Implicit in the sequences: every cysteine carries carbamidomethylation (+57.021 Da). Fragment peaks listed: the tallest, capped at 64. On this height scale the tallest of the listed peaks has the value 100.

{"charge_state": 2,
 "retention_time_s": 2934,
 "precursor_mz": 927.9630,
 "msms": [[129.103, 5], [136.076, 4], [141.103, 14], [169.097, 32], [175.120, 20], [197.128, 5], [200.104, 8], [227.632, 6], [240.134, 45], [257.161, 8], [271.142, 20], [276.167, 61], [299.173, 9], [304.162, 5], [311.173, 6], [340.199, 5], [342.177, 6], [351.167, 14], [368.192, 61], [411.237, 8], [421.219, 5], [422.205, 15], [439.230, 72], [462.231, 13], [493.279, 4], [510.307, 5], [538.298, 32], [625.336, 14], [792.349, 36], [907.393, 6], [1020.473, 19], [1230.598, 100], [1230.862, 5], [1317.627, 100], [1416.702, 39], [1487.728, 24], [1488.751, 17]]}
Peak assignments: y1 +R at 175.120, y2 +T at 276.167, y4 +AD at 462.231, y7 +SQD at 792.349, y11 at 1230.598, y12 +S at 1317.627, y13 +V at 1416.702, y14 +A at 1487.728, b2 +PA at 169.097, b3 +A at 240.134, b4 +Q at 368.192, b5 +A at 439.230, b6 +V at 538.298, b7 +S at 625.336, b4-NH3 at 351.167, b5-H2O at 421.219, b5-NH3 at 422.205, a2 at 141.103, a4 at 340.199, a5 at 411.237, a6 at 510.307, int(AQ) at 200.104, int(AAQ) at 271.142, int(QAV) at 299.173, int(AAQA) at 342.177
Peptide call: PAAQAVSPLLDSQDADTR - confident, 99%
Mods: none
Chemical formula: C77H127N23O30
Monoisotopic mass: 1853.9119 Da
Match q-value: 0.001
Species: Myxococcus xanthus
Residues whose order the peaks leave open: P1-A2, P8-D11, S12-D14, A15-D16

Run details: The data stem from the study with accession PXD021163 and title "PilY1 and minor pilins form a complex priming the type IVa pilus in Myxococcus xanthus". Organism(s): Myxococcus xanthus DK 1622. Sample details: strain: DK1622 derivative. Proteolysis was carried out with trypsin. Instrument for these spectra: Q Exactive.